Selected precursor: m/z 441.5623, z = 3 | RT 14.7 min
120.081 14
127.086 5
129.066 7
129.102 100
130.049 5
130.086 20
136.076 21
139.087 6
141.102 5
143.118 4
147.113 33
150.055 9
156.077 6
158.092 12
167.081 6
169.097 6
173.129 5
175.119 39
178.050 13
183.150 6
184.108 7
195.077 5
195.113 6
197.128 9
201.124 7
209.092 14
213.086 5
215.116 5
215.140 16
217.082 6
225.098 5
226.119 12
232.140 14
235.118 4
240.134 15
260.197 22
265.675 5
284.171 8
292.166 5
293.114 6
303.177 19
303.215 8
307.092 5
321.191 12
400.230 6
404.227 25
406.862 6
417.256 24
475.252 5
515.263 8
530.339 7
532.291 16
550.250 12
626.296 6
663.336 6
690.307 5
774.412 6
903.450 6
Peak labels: y1 +R at 175.119, y2 +G at 232.140, y3 +A at 303.177, y4 +T at 404.227, y5 +Q at 532.291, b2 +KY at 292.166, b4 +EE at 550.250, b5 +L at 663.336, y1-NH3 at 158.092, y2-NH3 at 215.116, y5-NH3 at 515.263, imm. Y at 136.076
Suggested sequence: KYEELQQTAGR (99%)
Theoretical neutral mass: 1321.6626 Da | Error: +1.8 ppm | Precursor neutral mass: 1321.665 Da | Stretches of unproven order: K1-Y2

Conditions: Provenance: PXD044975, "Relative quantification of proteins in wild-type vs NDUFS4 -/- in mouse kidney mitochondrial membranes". Sample species: Mus musculus. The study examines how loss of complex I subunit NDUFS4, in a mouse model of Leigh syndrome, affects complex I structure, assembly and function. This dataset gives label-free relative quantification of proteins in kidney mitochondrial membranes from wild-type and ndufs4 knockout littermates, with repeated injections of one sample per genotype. Protease for the digest: trypsin. Fragmentation by HCD; spectra measured on Q Exactive HF.